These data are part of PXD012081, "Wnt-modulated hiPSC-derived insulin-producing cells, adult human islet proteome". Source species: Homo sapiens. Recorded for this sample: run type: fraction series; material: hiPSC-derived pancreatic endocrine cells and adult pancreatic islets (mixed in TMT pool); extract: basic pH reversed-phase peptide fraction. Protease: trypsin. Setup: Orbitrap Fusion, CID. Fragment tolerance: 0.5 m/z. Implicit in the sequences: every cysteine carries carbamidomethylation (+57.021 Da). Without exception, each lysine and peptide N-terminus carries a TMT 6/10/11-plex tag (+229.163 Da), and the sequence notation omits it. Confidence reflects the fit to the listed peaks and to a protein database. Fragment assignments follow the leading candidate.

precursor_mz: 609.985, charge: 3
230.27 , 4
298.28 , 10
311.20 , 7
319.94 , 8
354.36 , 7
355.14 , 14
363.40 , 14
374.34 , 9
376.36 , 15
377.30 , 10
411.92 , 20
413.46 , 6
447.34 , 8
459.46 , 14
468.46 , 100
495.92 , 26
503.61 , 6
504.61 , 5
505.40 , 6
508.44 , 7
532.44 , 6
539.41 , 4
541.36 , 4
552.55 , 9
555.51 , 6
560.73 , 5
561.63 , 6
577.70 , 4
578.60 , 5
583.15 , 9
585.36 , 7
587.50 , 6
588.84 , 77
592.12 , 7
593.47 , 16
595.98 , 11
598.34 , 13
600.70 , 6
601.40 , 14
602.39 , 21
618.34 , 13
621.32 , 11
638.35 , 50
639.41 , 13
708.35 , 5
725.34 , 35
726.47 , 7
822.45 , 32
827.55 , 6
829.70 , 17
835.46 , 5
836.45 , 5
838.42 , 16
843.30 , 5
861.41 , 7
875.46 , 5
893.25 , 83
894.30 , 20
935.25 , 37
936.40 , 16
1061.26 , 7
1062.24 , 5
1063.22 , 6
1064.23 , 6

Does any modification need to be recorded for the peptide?
Yes; oxidation on M1.

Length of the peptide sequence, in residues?
The peptide is 15 residues long.

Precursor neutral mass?
The expression (m/z − 1.00728) × 3 evaluates to 1826.933 Da.

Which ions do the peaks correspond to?
m/z 541.36: y4
m/z 638.35: y5
m/z 319.94: y5 2+
m/z 725.34: y6
m/z 363.40: y6 2+
m/z 838.42: y7
m/z 468.46: y8 2+
m/z 532.44: y10 2+
m/z 560.73: y11 2+
m/z 621.32: b3
m/z 822.45: b6
m/z 447.34: b7 2+
m/z 495.92: b8 2+
m/z 552.55: b9 2+
m/z 595.98: b10 2+
m/z 827.55: b14 2+
m/z 459.46: y8-H2O 2+
m/z 875.46: b7-H2O
m/z 355.14: y10 3+ or b4 2+
m/z 374.34: y11 3+ or b5-H2O 2+
m/z 639.41: y5 isotope

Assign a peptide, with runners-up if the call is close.
M[Oxidation]MLSGGAPLSPQTHR
Confidence: fairly high, 90%
Not ruled out: MM[Oxidation]LSGGAPLSPQTHR (very low, 5%)
The peaks do not settle the modification site.